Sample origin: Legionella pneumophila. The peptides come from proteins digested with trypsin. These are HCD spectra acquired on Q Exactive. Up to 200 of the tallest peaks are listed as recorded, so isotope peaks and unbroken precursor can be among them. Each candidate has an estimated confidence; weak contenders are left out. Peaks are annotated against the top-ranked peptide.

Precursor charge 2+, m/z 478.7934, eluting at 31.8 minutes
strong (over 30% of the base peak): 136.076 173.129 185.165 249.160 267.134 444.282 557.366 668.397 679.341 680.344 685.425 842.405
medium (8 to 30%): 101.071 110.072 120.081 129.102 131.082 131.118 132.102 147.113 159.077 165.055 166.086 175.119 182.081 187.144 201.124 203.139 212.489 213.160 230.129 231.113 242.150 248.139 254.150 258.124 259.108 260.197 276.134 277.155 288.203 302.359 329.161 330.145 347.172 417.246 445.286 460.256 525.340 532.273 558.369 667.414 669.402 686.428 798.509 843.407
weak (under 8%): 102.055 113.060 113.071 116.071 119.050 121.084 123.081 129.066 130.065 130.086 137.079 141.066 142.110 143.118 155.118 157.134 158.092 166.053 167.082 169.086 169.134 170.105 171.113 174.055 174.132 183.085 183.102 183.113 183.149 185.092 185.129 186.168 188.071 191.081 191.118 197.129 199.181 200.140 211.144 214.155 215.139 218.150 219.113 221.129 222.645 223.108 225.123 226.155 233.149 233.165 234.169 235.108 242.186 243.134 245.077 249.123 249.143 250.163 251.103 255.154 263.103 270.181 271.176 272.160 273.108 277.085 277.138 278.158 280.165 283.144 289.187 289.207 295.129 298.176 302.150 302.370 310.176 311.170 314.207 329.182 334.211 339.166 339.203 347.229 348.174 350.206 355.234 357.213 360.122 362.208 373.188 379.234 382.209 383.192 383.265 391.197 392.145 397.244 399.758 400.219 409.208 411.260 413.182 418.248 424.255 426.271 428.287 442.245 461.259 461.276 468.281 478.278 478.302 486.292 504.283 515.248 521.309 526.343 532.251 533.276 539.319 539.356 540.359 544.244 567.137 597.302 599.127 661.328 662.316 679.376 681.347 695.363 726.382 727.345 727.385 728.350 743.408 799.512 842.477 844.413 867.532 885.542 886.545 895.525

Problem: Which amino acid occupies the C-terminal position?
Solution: K = lysine.

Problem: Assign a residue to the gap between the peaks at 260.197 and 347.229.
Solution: Difference 87.032, in line with serine (S) (residue mass 87.032).

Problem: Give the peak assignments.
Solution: 147.11: y1; 260.20: y2; 347.23: y3; 444.28: y4; 222.65: y4 2+; 557.37: y5; 685.43: y6; 798.51: y7; 399.76: y7 2+; 885.54: y8; 159.08: b2; 272.16: b3; 400.22: b4; 129.10: y1-H2O; 130.09: y1-NH3; 242.19: y2-H2O; 426.27: y4-H2O; 539.36: y5-H2O; 270.18: y5-H2O 2+; 667.41: y6-H2O; 668.40: y6-NH3; 334.21: y6-H2O 2+; 867.53: y8-H2O; 141.07: b2-H2O; 254.15: b3-H2O; 382.21: b4-H2O; 383.19: b4-NH3; 679.38: b7-H2O; 131.08: a2; 280.17: internal LPS-H2O; 298.18: internal LPS; 311.17: internal SIQ-H2O; 329.18: internal SIQ; 339.20: internal QLP; 355.23: internal IQL; 411.26: internal LPSL; 101.07: immonium Q; 255.15: b3-H2O 13C; 445.29: y4 13C; 540.36: y5-H2O 13C; 558.37: y5 13C; 669.40: y6-NH3 13C; 686.43: y6 13C; 799.51: y7 13C; 886.55: y8 13C

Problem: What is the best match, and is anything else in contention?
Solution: ASIQLPSLK - firm, 99%

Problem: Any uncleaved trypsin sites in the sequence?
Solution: There are none.

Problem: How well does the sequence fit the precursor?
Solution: We calculate m/z 478.7924, so the error is +2.1 ppm.

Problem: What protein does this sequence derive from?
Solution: DUF853 family protein (JBJ86_06620, A0AAN5PG68), residues 31 to 39.